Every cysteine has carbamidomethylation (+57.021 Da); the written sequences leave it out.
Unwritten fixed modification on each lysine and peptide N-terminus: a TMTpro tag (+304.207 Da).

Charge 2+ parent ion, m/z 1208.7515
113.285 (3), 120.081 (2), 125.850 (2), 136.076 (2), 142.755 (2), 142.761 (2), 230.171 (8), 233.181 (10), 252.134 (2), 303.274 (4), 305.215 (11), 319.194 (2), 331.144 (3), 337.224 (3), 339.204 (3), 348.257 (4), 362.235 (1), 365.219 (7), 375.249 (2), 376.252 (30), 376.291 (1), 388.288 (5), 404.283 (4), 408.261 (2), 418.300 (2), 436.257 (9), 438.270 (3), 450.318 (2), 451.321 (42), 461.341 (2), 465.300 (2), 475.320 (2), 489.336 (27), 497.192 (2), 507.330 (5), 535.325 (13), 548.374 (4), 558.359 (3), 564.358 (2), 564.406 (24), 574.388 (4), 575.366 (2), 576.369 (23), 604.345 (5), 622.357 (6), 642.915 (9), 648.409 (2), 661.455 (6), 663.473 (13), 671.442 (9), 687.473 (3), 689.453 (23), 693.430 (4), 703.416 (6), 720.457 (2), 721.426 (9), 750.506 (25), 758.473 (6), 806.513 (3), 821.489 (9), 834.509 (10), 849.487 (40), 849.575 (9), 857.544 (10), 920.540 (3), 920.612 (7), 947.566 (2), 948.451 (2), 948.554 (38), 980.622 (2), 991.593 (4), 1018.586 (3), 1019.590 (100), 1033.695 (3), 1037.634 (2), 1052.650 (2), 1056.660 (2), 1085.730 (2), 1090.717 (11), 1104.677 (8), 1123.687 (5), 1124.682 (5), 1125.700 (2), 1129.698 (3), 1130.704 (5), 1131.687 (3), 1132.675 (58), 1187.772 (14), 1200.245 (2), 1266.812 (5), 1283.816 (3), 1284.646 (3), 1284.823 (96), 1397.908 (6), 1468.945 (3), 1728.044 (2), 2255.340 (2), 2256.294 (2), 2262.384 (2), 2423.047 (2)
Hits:
#1 ALSLCVALPPGLAVSVLK, high, 99%
Theoretical neutral mass: 2415.4784 Da | Error: +4.1 ppm | Share of listed intensity explained: 78% | Protein's organism: Homo sapiens | Neutral mass: 2415.488 Da
Ion assignments:
internal-PPG: 252.134
whole tag: 305.215
internal-CVA: 331.144
internal-PGLA: 339.204
a1: 348.257
internal-LPPG: 365.219
b1: 376.252
internal-PPGLA: 436.257
internal-PGLAV: 438.270
y1: 451.321
a2: 461.341
b2: 489.336
internal-PPGLAV: 535.325
a3: 548.374
b3-H2O: 558.359
y2: 564.406
b3: 576.369
y10 2+: 642.915
a4: 661.455
y3: 663.473
b4-H2O: 671.442
b4: 689.453
y4: 750.506
a5: 821.489
b5: 849.487
y5: 849.575
y6: 920.612
b6: 948.554
a7: 991.593
b7: 1019.590
y7: 1033.695
y8: 1090.717
a8: 1104.677
b8: 1132.675
y9: 1187.772
precursor-NH3 2+: 1200.245
y10-H2O: 1266.812
y10: 1284.823
y11: 1397.908
y12: 1468.945
y14: 1728.044

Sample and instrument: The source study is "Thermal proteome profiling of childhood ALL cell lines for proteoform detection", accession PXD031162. The sample was taken from Homo sapiens. The sample: material: cells; health: childhood B cell precursor acute lymphoblastic leukemia; extract: soluble protein after heat treatment; fraction: 56. The digesting enzyme was trypsin. Fragmentation was carried out by HCD, with Q Exactive HF as the instrument.